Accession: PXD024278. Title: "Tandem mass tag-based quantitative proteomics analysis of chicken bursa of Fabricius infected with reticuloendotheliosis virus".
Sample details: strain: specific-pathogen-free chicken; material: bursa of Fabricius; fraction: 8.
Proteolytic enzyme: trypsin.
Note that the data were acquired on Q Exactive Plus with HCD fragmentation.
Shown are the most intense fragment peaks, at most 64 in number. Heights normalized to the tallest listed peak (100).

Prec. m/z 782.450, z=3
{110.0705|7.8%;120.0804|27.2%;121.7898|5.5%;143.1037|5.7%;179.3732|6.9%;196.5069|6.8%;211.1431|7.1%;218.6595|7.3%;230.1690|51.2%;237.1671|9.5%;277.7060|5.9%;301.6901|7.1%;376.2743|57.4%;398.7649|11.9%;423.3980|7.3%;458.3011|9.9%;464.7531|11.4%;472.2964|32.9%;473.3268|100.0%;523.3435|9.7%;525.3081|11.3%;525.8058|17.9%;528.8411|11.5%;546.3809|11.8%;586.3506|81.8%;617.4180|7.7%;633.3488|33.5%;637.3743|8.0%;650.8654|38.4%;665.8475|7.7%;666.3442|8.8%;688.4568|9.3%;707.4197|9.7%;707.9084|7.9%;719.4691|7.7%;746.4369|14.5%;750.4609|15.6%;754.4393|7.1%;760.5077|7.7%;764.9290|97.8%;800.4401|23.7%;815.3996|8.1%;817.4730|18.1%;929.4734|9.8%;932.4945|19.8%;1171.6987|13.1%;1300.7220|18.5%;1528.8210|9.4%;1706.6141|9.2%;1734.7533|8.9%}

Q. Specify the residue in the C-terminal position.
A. K, lysine.

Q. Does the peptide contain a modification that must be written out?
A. Yes, record a TMT 6/10/11-plex tag on the N-terminus, carbamidomethylation on C14 and a TMT 6/10/11-plex tag on K16.

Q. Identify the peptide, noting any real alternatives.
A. (+229.16)-RPSIIFIDELDALC(+57.02)PK(+229.16)
Match confidence: 0.99

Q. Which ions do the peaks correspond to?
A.
m/z 473.3268: y2
m/z 764.9290: b11 2+
m/z 586.3506: b8 2+
m/z 376.2743: y1
m/z 230.1690: intact tag
m/z 650.8654: b9 2+
m/z 633.3488: y3
m/z 472.2964: b6 2+
m/z 120.0804: F immonium
m/z 800.4401: b12 2+
m/z 932.4945: y6
m/z 1300.7220: b9
m/z 817.4730: y5
m/z 746.4369: y4
m/z 1171.6987: b8
m/z 398.7649: b5 2+
m/z 528.8411: b7 2+
m/z 707.4197: b10 2+
m/z 237.1671: y2 2+
m/z 1528.8210: b11

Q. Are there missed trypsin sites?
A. No.

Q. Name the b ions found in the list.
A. b5, b6, b7, b8, b9, b10, b11 and b12.